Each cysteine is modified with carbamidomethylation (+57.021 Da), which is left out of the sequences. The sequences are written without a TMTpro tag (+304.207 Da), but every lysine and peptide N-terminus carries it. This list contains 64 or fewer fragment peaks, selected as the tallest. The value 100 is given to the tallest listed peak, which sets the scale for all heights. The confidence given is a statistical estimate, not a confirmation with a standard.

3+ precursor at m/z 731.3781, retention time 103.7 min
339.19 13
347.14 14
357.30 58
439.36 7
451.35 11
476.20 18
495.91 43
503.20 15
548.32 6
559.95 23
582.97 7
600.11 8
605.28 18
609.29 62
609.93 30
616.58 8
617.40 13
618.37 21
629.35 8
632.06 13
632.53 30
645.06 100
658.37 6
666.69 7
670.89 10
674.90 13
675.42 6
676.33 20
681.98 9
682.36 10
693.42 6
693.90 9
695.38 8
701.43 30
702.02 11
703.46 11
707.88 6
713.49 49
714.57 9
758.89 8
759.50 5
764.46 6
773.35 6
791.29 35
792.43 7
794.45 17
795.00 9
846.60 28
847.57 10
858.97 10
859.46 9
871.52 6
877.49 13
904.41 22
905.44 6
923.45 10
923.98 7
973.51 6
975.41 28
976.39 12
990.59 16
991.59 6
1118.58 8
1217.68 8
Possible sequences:
  ELGCLIQVALDAEEN[+0.9840]GR (confidence 0.95)
Monoisotopic mass: 2191.1115 Da
Bond coverage: 12 of 16
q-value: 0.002
Protein: Pyridoxal phosphate homeostasis protein (KY5_2060c, A0A291Q6A5)
Protein positions: 123-139
Protein's organism: Streptomyces formicae
Residues whose order the peaks leave open: E1-G3, N15-R17
Annotation: 347.14 y3, 476.20 y4, 495.91 b6++, 605.28 y5, 609.29 b8++, 645.06 b9++, 676.33 y6, 701.43 b10++, 758.89 b11++, 764.46 b4, 773.35 y7-H2O, 791.29 y7, 792.43 y7 13C, 794.45 b12++, 795.00 y14++, 858.97 b13++, 877.49 b5, 904.41 y8, 905.44 y8 13C, 923.45 b14++, 975.41 y9, 976.39 y9 13C, 990.59 b6, 991.59 b6 13C, 1118.58 b7, 1217.68 b8

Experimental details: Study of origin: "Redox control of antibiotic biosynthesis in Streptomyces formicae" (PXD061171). Source species: Streptomyces formicae. The sample: material: whole-cell biomass; medium: SFM agar; time: 5 days growth. The sample was digested using trypsin. Data were collected with CID fragmentation on Orbitrap Eclipse. The fragment scans are low resolution (about ±0.5 m/z).